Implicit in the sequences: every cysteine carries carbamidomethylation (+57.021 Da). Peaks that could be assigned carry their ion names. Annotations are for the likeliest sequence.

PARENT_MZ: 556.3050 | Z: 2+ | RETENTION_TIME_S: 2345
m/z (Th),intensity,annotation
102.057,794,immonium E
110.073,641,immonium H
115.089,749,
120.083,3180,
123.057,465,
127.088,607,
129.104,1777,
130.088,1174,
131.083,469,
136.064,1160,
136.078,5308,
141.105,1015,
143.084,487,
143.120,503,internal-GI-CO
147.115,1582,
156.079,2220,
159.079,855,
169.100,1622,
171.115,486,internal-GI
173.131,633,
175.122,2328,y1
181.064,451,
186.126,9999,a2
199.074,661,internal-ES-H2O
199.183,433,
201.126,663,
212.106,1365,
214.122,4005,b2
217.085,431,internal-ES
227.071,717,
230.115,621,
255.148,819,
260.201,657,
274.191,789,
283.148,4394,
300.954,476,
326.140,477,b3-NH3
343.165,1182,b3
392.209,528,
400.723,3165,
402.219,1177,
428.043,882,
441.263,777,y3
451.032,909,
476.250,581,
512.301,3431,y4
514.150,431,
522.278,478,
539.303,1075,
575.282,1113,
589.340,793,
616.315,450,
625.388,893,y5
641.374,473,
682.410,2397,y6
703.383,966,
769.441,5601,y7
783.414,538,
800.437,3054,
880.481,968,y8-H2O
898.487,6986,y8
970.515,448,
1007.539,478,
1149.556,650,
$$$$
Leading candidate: NVESGIAH[Oxidation]IR
Probability: 0.75
Other candidates: anything else (prob. 0.25)
Precursor neutral mass: 1110.595 Da

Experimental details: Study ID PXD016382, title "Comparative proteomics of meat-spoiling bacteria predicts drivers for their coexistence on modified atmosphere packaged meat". Sample details: material: bacterial cells; medium: meat simulation medium; time: exponential growth phase. Digestion enzyme: trypsin. Note that the data were acquired on Q Exactive HF-X with HCD fragmentation.